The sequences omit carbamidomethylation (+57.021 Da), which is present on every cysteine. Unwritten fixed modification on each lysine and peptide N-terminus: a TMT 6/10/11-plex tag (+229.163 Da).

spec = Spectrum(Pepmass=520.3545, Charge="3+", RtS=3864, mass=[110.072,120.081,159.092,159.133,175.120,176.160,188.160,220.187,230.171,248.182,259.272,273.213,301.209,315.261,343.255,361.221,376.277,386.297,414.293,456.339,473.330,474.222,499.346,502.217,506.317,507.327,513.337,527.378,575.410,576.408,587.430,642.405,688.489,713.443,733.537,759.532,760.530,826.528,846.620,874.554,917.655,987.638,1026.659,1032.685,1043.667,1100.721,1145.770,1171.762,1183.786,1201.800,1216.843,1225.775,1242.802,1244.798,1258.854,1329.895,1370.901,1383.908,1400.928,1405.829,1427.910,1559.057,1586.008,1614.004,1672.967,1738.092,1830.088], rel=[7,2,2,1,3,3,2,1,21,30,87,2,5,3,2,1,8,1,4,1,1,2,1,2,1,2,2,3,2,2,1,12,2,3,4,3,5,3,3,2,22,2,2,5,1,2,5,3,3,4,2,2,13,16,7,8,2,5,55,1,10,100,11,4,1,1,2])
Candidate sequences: {"ALLDAIKK": "confident"}
Mods: only the fixed ones
Molecular formula: C64[13C]12H134N13[15N]3O17
Theoretical neutral mass: 1558.0426 Da
Matched intensity: 39%
Bond coverage: 7 of 7
Protein match: Phosphoribosylformylglycinamidine synthase subunit PurL (purL, P12042)
Location: 621-628
Species: Bacillus subtilis
Precursor neutral mass: 1558.042 Da
Order taken from the database: none
Peak labels: 230.17 whole tag, 273.21 a_1, 301.21 b_1, 376.28 y_1, 386.30 a_2, 414.29 b_2, 527.38 b_3, 642.41 b_4, 713.44 b_5, 733.54 y_2, 826.53 b_6, 846.62 y_3, 917.66 y_4, 1032.69 y_5, 1145.77 y_6, 1183.79 b_7, 1258.85 y_7, 1559.06 precursor

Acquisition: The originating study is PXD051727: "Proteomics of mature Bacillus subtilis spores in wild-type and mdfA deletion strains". The sample is from Bacillus subtilis PY79. The sample: strain: PY79; material: mature spores; extract: high pH reversed-phase peptide fraction; fraction: 8. The peptides result from digestion with trypsin. MS used: Orbitrap Fusion.